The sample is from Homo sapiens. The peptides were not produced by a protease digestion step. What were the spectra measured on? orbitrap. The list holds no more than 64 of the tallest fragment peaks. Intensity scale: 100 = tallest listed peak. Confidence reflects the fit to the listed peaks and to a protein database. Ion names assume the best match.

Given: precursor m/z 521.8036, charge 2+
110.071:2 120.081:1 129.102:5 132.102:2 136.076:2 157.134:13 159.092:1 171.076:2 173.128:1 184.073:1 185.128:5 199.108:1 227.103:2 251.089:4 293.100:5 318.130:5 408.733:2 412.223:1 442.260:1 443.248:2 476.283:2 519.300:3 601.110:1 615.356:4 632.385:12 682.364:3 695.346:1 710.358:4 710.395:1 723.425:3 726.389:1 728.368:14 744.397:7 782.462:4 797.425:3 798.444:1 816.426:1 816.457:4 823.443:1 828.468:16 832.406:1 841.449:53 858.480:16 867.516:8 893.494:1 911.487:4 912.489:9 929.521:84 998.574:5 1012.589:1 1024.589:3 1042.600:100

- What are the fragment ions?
  y1 (132.102); a2 (157.134); b2 (185.128); int. PE-CO (199.108); int. PE (227.103); y4 (476.283); y5-NH3 (615.356); y5 (632.385); b6 (723.425); y6-NH3 (744.397); y7-NH3 (841.449); y7 (858.480); b8-H2O (893.494); y8-NH3 (912.489); y8 (929.521); parent (1042.600)

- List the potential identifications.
  LAPERRSTL - very high, 99%